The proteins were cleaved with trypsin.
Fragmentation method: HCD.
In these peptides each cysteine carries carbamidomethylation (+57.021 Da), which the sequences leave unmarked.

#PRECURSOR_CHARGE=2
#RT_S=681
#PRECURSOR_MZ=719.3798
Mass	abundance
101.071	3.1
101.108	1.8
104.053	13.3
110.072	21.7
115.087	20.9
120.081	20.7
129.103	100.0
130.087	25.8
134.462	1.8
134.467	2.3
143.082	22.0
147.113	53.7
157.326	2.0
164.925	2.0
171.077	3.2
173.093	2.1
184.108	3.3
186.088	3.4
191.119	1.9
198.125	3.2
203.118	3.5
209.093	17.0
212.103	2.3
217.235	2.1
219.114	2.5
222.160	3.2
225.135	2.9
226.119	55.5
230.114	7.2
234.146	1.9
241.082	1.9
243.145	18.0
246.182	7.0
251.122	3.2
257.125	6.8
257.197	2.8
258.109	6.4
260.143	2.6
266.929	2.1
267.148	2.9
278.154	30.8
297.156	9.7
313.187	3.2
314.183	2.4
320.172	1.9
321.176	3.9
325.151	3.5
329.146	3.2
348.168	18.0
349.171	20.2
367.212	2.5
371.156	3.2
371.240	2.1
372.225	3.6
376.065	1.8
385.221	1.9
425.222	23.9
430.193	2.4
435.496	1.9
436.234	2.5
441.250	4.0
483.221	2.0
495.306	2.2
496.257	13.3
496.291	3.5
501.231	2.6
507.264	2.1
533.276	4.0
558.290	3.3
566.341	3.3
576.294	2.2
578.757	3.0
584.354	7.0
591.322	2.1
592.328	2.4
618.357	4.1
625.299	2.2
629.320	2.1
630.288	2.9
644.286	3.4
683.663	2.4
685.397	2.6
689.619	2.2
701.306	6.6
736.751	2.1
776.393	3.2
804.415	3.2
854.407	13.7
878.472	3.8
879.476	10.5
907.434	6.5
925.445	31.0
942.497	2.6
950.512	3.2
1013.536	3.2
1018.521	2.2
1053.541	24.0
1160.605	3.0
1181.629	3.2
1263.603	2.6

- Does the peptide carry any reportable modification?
  Negative.

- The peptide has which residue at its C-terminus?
  The residue is lysine (K).

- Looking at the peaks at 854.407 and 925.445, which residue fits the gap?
  The residue mass of alanine (A) is 71.037, which matches the gap of 71.038.

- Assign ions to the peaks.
  immonium Q 101.07
immonium K 101.11
immonium M 104.05
a2 115.09
immonium F 120.08
y1-H2O 129.10
y1-NH3 130.09
b2 143.08
y1 147.11
internal AT 173.09
internal AN 186.09
internal AF-CO 191.12
internal TQ-H2O 212.10
internal AF 219.11
internal TQ 230.11
internal NK 243.15
b3 257.13
internal KK 257.20
internal QE 258.11
y2-H2O 260.14
y2 278.15
internal ANK 314.18
internal QEA 329.15
b4-H2O 367.21
internal NKK 371.24
b4 385.22
y3 425.22
internal ATQE 430.19
b5-H2O 495.31
y4 496.26
b5-NH3 496.29
b6-H2O 566.34
b6 584.35
y10^2 591.32
y5 625.30
b7 685.40
y7 854.41
y8-H2O 907.43
y8 925.45
b9 942.50
b10 1013.54
y9 1053.54
b11 1160.61
y10 1181.63

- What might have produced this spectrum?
  1) AANKKATQEAFMK - high, 99%